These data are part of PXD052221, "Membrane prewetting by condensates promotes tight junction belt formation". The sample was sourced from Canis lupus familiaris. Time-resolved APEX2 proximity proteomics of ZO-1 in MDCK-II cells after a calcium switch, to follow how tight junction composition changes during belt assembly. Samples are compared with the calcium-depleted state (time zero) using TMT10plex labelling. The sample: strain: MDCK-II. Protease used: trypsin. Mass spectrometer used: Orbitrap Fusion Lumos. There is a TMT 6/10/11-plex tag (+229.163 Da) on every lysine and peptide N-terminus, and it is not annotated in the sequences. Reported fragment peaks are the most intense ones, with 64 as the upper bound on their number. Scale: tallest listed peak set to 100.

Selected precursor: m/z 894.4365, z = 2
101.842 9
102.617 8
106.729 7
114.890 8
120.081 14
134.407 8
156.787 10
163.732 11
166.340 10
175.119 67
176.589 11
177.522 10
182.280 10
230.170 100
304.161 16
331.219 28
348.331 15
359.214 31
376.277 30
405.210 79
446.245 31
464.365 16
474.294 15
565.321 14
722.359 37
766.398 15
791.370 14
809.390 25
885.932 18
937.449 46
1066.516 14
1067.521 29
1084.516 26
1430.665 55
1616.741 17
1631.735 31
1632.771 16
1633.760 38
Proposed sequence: ESFESQFLADTER
Reliability: 0.99
Modified residues: only the fixed ones
Formula: C75[13C]4H119N18[15N]O28
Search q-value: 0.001
Protein's organism: Canis lupus
Order not shown by the fragments: F3-E4, L8-D10
Fragment assignments:
- 120.081: F immonium
- 175.119: y(1)
- 230.170: whole tag
- 304.161: y(2)
- 331.219: a(1)
- 359.214: b(1)
- 405.210: y(3)
- 446.245: b(2)
- 565.321: a(3)
- 722.359: b(4)
- 791.370: b(5)-H2O
- 809.390: b(5)
- 885.932: precursor-NH3++
- 937.449: b(6)
- 1066.516: y(9)
- 1084.516: b(7)